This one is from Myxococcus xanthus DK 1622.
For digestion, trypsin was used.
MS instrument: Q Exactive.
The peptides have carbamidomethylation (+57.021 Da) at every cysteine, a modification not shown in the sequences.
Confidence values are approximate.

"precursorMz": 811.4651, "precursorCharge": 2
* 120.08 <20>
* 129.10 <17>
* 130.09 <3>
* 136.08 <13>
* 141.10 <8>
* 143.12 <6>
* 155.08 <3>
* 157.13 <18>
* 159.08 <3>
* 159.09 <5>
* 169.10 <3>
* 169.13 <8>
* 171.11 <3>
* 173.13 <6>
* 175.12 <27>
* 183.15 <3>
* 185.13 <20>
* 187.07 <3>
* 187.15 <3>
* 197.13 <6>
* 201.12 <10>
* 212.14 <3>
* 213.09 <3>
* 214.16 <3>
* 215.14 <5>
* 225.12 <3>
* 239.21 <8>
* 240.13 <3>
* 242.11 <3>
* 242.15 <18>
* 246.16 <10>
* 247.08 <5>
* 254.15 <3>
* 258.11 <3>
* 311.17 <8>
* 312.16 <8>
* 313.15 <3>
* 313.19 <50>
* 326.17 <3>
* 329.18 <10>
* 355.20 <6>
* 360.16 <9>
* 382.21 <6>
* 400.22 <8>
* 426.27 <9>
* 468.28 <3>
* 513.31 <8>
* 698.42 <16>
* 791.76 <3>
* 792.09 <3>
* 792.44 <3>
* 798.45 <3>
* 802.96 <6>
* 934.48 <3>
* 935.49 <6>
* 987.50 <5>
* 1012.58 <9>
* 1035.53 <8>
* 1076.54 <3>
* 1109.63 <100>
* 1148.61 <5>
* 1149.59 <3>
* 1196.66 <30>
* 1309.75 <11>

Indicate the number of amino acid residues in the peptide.
The peptide has 16 residues.

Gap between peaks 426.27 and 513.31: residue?
Observed difference: 87.04. Matching residue: serine (S). Residue mass: 87.03.

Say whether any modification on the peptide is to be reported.
No, there is none to report.

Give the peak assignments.
* 175.12 = y1 +R
* 246.16 = y2 +A
* 698.42 = y6
* 1012.58 = y10
* 1109.63 = y11 +P
* 1196.66 = y12 +S
* 1309.75 = y13 +L
* 185.13 = b2 +AI
* 313.19 = b3 +Q
* 426.27 = b4 +L
* 513.31 = b5 +S
* 157.13 = a2
* 802.96 = parent-NH3++
* 155.08 = internal PG
* 173.13 = internal LS-CO
* 201.12 = internal LS
* 214.16 = internal IQ-CO
* 242.11 = internal SPG
* 242.15 = internal IQ
* 311.17 = internal QLS-H2O
* 329.18 = internal QLS
* 355.20 = internal LSPG

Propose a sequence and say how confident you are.
AIQLSPGGSIPELLAR
Conf.: confident

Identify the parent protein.
DNA polymerase III subunit gamma/tau (dnaX, Q1DAZ7), residues 356 to 371.